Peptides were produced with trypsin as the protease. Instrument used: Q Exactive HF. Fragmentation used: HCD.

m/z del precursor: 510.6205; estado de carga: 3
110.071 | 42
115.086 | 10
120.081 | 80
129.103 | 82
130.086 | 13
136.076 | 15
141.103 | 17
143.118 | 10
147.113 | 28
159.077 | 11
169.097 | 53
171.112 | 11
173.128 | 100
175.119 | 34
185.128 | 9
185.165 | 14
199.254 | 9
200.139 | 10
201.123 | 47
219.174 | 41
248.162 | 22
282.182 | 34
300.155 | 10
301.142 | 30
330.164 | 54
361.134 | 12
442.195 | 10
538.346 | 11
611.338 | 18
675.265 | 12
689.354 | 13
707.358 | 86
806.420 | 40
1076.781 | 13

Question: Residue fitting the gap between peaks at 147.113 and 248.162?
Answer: The difference is 101.049, which corresponds to threonine (T), residue mass 101.048.

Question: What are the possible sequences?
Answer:
1) SLELPAIVGTSDVTK: 0.99

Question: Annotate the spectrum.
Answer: 129.103 y1-H2O | 130.086 y1-NH3 | 141.103 int(PA-CO) | 147.113 y1 | 159.077 int(GT) | 169.097 int(PA) | 173.128 a2 | 185.128 int(AI) | 201.123 b2 | 248.162 y2 | 282.182 int(LPA) | 330.164 b3 | 361.134 int(GTSD) | 611.338 b6 | 689.354 y7-H2O | 707.358 y7 | 806.420 y8

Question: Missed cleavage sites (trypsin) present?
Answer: Missed sites: 0.

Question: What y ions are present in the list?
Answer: y1, y2, y7 and y8.